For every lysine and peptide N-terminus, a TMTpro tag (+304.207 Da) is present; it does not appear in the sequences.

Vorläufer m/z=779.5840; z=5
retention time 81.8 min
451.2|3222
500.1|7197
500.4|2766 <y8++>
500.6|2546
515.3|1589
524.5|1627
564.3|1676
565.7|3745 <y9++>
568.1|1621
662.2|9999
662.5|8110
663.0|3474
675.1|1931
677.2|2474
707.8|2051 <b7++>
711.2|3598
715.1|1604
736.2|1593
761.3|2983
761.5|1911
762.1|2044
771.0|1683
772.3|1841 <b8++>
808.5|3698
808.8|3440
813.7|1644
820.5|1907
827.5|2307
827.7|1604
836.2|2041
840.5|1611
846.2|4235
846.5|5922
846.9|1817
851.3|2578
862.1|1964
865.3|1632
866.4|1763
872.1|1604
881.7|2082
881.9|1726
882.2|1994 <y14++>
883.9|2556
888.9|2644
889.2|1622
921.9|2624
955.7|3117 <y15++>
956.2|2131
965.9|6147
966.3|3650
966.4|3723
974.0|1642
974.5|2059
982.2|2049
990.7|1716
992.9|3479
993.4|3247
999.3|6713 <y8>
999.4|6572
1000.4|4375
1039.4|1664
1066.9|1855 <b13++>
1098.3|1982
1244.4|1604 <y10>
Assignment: ADN[Deamidated]NFN[Deamidated]KEQQNAFYEILNMPNLNEEQR (very low, 20%); or ADNN[Deamidated]FN[Deamidated]KEQQNAFYEILNMPNLNEEQR (very low, 20%); or ADN[Deamidated]N[Deamidated]FNKEQQNAFYEILNMPNLNEEQR (very low, 15%); or ADNNFN[Deamidated]KEQQN[Deamidated]AFYEILNMPNLNEEQR (very low, 5%)
The peaks do not settle the modification site.
Neutral mass: 3892.884 Da

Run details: organism=Homo sapiens. The proteins had been digested by trypsin. Fragmentation was carried out by CID, with Orbitrap Fusion Lumos as the instrument. Fragments were measured at unit resolution, so match them within 0.5 m/z.